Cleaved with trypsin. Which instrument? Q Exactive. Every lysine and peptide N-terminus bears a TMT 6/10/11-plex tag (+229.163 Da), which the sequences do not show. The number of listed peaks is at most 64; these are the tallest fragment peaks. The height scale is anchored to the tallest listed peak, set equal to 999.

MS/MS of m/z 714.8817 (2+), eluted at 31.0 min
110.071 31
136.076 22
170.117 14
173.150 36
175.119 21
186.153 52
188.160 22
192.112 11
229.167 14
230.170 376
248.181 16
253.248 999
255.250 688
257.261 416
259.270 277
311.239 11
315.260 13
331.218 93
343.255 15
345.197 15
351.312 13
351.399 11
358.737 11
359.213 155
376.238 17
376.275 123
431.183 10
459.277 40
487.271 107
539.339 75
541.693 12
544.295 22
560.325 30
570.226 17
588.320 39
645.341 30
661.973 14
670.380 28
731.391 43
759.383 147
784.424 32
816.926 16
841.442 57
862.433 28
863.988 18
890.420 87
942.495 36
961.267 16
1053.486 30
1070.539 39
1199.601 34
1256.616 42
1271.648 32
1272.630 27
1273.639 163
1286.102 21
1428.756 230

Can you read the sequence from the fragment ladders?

Precursor (2+) at m/z 714.8817: neutral mass 1427.749 Da.

y series, C-terminal end first, starting from the mass of water plus a proton (19.018):
y1 376.275: +357.257 = K(+229.16)
y2 539.339: +163.064 = Y
y3 670.380: +131.041 = M
y4 784.424: +114.044 = N
y5 841.442: +57.018 = G
y6 942.495: +101.053 = T
Step from the final y ion to the whole peptide (MH+): 486.26 = a gap consistent with A + W, or E + Q, after taking off the terminal +229.16

b ions in order from the N-terminus, measured from a proton (1.007):
b1 359.213: +358.206 = E with the terminal +229.16
b2 487.271: +128.058 = Q
b3 588.320: +101.049 = T
b4 645.341: +57.021 = G
b5 759.383: +114.042 = N
b6 890.420: +131.037 = M
b7 1053.486: +163.066 = Y
(MH+ - H2O) less the final b ion: 357.26 = K(+229.16)

EQTGNMYK is the matched peptide, and its calculated mass is 1427.748 Da.

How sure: almost certain
Assignments: 136.076 (imm(Y)), 230.170 (whole tag), 331.218 (a1), 359.213 (b1), 376.275 (y1), 459.277 (a2), 487.271 (b2), 539.339 (y2), 560.325 (a3), 588.320 (b3), 645.341 (b4), 670.380 (y3), 731.391 (a5), 759.383 (b5), 784.424 (y4), 841.442 (y5), 862.433 (a6), 890.420 (b6), 942.495 (y6), 1053.486 (b7), 1428.756 (p)